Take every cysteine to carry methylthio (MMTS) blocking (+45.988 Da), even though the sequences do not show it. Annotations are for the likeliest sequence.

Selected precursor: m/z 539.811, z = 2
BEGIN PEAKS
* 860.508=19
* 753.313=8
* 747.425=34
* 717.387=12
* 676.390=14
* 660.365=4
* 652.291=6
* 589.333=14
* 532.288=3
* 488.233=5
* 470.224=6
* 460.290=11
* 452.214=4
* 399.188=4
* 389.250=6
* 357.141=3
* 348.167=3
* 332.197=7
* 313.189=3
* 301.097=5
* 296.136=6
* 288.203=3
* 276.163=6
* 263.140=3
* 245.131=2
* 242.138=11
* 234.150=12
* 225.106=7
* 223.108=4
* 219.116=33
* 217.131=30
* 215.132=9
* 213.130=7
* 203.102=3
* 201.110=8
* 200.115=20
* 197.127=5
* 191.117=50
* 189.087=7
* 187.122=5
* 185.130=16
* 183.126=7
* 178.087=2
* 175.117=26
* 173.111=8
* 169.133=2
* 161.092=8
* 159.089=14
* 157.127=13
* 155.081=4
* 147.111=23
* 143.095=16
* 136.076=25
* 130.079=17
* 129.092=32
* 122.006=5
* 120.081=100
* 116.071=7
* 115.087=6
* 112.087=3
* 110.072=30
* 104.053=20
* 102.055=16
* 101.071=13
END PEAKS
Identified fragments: imm(F) = 120.08; a2 = 191.12; y6 = 747.43; b2 = 219.12; y1 = 147.11; y7 = 860.51; b4 = 460.29; b3 = 332.20; y4-H2O = 488.23
Hits:
- AFIKLLCPK, probability 0.85
PTMs: only the fixed ones; Formula: C51H87N11O10S2; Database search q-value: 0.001; Protein match: Histamine H3 receptor (HRH3, A0A8V0ZXQ0); Position in protein: 467-475; Protein's organism: Gallus gallus; Precursor neutral mass: 1077.607 Da; Order not shown by the fragments: A1-F2, L5-P8

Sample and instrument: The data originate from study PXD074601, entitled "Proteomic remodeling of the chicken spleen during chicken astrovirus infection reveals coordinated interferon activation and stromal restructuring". Material from Gallus gallus was analysed. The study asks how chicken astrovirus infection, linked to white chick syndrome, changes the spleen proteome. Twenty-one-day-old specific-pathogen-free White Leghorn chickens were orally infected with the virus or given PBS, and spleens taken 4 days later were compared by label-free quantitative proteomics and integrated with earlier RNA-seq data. Experimental condition: strain: specific-pathogen-free White Leghorn; material: spleen; time: 4 days post-infection. Protease for the digest: trypsin. MS/MS acquired on Q Exactive.